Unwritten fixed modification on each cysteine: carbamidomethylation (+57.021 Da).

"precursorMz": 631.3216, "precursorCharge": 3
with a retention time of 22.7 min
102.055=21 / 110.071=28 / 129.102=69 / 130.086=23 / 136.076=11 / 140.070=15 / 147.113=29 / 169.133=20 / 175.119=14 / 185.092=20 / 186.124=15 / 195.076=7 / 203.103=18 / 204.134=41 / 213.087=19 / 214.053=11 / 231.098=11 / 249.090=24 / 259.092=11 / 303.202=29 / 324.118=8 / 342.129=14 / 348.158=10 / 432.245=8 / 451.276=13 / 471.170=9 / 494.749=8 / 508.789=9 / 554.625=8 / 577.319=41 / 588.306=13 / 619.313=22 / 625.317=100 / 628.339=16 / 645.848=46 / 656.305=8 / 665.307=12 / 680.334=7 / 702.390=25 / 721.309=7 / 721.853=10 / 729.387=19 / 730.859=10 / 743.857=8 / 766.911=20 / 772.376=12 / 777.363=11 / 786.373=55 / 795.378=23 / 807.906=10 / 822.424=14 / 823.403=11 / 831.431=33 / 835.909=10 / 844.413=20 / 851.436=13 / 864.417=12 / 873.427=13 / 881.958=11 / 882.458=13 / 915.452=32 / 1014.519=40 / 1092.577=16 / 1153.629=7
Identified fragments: 147.113 (y_1), 204.134 (y_2), 303.202 (y_3), 432.245 (y_4), 451.276 (y_8++), 508.789 (y_9++), 1153.629 (y_10), 577.319 (y_10++), 645.848 (y_11++), 702.390 (y_12++), 766.911 (y_13++), 831.431 (y_14++), 554.625 (y_14+++), 881.958 (y_15++), 588.306 (y_15+++), 231.098 (b_2), 730.859 (b_12++), 795.378 (b_13++), 873.427 (b_15++), 129.102 (y_1-H2O), 130.086 (y_1-NH3), 186.124 (y_2-H2O), 822.424 (y_14-H2O++), 213.087 (b_2-H2O), 342.129 (b_3-H2O), 471.170 (b_4-H2O), 721.309 (b_6-H2O), 665.307 (b_11-H2O++), 721.853 (b_12-H2O++), 786.373 (b_13-H2O++), 835.909 (b_14-H2O++), 864.417 (b_15-H2O++), 102.055 (a_1), 203.103 (a_2), 625.317 (precursor-H2O+++), 259.092 (int(EE)), 110.071 (Imm-H), 882.458 (y_15++ M+1)
Rank 1: ETEELHHDRVTLEVGK (99%)
Molecular formula: C80H130N24O29
Calculated mass: 1890.9436 Da
Source protein: Endothelial differentiation-related factor 1 (EDF1, O60869)
Location: 64-79
Organism: Homo sapiens
Observed mass: 1890.943 Da
Residues the ladder does not order: R9-L12

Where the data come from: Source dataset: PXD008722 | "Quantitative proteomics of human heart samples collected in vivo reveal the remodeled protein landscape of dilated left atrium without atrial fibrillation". Sample species: Homo sapiens. Conditions of this sample: material: right atrium biopsy; clinical group: mitral valve regurgitation; fraction: 4. The proteins had been digested by trypsin. MS/MS on Q Exactive, fragmentation by HCD.